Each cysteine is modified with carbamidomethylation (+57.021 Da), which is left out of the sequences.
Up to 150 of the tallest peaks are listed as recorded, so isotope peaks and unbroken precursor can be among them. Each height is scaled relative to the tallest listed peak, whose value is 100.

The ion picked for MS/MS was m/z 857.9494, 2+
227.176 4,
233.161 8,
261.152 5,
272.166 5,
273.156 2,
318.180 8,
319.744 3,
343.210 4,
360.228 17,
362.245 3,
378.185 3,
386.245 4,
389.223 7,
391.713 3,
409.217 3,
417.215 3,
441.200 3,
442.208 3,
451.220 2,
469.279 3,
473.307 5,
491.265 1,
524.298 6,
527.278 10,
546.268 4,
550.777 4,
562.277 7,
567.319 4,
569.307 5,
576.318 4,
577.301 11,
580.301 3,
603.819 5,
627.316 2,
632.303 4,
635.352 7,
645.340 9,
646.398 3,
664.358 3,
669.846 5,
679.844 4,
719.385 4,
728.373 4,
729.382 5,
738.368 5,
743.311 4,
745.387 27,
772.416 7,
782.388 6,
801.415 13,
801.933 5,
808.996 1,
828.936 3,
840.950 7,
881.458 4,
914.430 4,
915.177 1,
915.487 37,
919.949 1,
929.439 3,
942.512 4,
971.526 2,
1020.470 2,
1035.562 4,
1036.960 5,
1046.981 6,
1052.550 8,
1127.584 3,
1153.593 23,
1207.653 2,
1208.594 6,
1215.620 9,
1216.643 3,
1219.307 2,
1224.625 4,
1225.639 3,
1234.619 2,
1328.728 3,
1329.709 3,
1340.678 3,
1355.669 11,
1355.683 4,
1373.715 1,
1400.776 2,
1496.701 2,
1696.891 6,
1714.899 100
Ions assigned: 1714.90 prec | 915.49 y9 | 745.39 y7 | 1153.59 y11 | 360.23 b3 | 801.42 y15²⁺ | 577.30 y11²⁺ | 1355.67 y13 | 645.34 b6-H2O | 233.16 a2 | 1052.55 y10 | 782.39 b7-H2O | 603.82 y12-H2O²⁺ | 1224.63 y12 | 343.21 y3 | 632.30 y6 | 409.22 internal THGL | 378.19 internal FVM | 491.27 b4
Sequences that fit:
1) IFVMATHGLLSSDAPR (0.99)
Chemical formula: C76H123N21O22S; Theoretical neutral mass: 1713.8872 Da; Explained intensity: 52%; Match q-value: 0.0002; From protein: Phosphoribosyl pyrophosphate synthase-associated protein 2 (PRPSAP2, O60256); Location: 293-308; Taxon: Homo sapiens; Order not fixed by the main ion series: F2-V3, G8-L9, S11-D13, A14-R16

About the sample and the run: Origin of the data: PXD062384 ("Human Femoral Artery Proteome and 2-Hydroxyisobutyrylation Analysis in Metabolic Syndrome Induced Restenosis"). Species: Homo sapiens. Tissue ground in liquid nitrogen, lysed in Triton X-100 buffer with protease inhibitors, acetone precipitated, trypsin digested, reduced and alkylated, desalted on Strata X SPE; Khib peptide enrichment for the modification analysis; timsTOF Pro LC-MS/MS. The proteins underwent trypsin digestion. Data were collected on timsTOF Pro. These are deconvoluted peaks, so an ion of higher charge, the precursor included, can appear at its 1+ m/z.